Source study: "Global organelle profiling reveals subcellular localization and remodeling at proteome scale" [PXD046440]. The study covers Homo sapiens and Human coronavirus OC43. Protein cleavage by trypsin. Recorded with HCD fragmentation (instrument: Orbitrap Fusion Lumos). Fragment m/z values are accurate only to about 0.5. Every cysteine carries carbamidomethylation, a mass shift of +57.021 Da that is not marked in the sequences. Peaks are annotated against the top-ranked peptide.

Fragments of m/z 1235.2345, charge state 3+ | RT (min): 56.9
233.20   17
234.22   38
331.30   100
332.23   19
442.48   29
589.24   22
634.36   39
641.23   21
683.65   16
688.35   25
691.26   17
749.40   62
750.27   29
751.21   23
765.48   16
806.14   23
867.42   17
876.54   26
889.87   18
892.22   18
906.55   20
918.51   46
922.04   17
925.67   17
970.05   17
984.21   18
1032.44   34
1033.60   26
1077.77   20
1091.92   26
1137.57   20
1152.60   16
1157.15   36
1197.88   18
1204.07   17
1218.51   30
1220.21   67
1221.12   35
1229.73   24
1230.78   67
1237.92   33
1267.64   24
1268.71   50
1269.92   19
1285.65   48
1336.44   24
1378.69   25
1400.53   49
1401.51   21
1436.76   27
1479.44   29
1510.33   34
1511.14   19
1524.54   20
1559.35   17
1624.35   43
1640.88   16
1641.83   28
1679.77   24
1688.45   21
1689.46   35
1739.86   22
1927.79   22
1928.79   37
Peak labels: y2 +SK (234.22); y3 +P (331.30); y5 +EE (589.24); y6 +V (688.35); y8 +AF (906.55); y18^2 (1032.44); b6 (749.40); b11 (1267.64); b11^2 (634.36); b14 +PYL (1640.88); b15^2 +H (889.87); b19^2 (1091.92); b21^2 +EQ (1220.21); b6 M+1 (750.27)
Matches:
- N[+0.9840]GSFWRPPPLNPYLHGMSEEQETEAFVEEPSK 0.40
Observed mass: 3702.682 Da